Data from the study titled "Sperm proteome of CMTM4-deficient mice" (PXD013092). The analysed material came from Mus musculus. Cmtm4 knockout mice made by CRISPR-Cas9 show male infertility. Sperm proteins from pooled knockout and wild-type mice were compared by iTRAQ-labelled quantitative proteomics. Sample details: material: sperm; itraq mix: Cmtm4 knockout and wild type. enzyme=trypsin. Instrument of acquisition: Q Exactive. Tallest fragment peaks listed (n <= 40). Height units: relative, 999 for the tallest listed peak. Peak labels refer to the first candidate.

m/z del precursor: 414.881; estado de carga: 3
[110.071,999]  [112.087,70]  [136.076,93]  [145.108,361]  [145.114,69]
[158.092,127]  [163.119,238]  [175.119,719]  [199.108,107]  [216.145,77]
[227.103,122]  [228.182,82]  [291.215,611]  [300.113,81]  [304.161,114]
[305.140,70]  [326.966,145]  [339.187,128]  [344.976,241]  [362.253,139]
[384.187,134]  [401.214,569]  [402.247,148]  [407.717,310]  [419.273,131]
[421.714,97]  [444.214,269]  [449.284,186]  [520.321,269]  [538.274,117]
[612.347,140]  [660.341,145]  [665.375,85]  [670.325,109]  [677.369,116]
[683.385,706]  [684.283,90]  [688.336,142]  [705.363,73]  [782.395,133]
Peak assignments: 175.119 y1, 304.161 y2, 401.214 y3, 538.274 y4, 782.395 y6, 305.140 b1, 705.363 b4, 421.714 b5++, 158.092 y1-NH3, 384.187 y3-NH3, 444.214 b2-NH3, 688.336 b4-NH3, 677.369 a4, 199.108 int(PE-CO), 227.103 int(PE), 110.071 imm H, 112.087 imm R-NH3, 145.108 whole tag
Leading candidate: [iTRAQ4plex]-C[Carbamidomethyl]RPFHPER
Certainty: firm
Runners-up: n/a
Modifications: an iTRAQ 4-plex tag on the N-terminus and carbamidomethylation on C1
Calculated monoisotopic mass: 1241.6209 Da
Backbone bonds with an ion: 6 of 7
Protein: 3-oxoacyl-[acyl-carrier-protein] synthase, mitochondrial (Oxsm, Q9D404)
Location: 264-271
Observed mass: 1241.621 Da